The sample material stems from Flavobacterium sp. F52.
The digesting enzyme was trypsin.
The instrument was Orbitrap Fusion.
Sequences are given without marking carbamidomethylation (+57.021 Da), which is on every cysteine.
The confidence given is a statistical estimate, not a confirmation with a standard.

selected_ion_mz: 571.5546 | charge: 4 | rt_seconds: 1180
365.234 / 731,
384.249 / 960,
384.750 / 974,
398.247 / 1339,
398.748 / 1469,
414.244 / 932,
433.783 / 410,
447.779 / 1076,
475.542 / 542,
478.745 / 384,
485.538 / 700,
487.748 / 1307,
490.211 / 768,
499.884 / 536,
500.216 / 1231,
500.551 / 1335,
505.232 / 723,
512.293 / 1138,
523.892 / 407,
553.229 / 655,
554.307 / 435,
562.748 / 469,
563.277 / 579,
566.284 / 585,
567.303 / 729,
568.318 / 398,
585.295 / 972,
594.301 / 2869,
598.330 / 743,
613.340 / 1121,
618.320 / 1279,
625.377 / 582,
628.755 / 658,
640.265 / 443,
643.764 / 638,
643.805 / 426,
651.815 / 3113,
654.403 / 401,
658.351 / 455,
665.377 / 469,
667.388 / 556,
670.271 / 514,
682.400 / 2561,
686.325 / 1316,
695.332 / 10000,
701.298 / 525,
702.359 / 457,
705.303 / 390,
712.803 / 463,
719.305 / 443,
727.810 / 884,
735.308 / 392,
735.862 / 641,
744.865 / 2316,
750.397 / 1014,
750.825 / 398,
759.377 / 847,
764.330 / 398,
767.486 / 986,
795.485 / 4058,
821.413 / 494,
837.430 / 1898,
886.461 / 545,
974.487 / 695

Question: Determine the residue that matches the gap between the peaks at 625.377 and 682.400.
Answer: The peaks are 57.023 apart, matching glycine (G) with residue mass 57.021.

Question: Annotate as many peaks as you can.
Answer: 398.25 b7++, 447.78 b8++, 478.75 y8-H2O++, 487.75 y8++, 512.29 b4, 567.30 precursor-NH3++++, 568.32 b11-H2O++, 585.30 y11-H2O++, 594.30 y11++, 613.34 y5, 625.38 b5, 651.82 y12++, 654.40 a6, 665.38 b6-NH3, 682.40 b6, 686.33 y13-H2O++, 695.33 y13++, 735.86 y14-H2O++, 744.87 y14++, 750.40 y6, 767.49 a7, 795.49 b7, 837.43 y7, 886.46 b17++, 974.49 y8

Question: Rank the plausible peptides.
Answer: KVHFLGLVSDGGVHSHTSHLR, almost certain

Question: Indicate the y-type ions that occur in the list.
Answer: y5, y6, y7, y8, y11, y12, y13 and y14.